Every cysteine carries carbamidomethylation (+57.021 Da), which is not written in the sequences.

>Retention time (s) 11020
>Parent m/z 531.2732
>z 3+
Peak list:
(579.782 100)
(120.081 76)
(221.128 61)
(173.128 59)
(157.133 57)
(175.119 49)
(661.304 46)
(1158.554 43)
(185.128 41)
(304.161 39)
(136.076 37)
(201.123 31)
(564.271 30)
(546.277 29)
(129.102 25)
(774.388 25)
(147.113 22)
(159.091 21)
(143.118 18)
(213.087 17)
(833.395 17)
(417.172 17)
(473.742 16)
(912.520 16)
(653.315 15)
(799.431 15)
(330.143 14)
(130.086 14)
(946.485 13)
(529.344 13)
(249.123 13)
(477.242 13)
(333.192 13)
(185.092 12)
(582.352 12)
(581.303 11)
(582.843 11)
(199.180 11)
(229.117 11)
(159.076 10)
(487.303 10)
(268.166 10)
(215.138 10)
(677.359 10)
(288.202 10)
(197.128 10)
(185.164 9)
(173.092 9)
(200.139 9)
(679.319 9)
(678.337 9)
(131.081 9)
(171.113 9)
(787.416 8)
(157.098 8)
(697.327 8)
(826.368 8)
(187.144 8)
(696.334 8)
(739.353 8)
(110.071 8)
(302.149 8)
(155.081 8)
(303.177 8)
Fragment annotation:
  175.119 y1 +R
  303.177 y2 +Q
  546.277 y4 +GW
  661.304 y5 +D
  774.388 y6 +L
  159.091 immonium W
Suggested sequence: SGSTLTASLLDGWQR (strong)
Modifications: none
Mass error: -1.5 ppm
Cleavages seen: 5 of 14
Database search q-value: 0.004
Residues the ladder does not order: S1-L9, G12-W13

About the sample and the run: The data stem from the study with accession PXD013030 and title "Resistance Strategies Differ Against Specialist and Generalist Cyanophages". Experimental condition: organism: Synechococcus; treatment: cyanophage infection. Protein digestion was performed with trypsin. The instrument was Q Exactive, and the fragmentation method was HCD.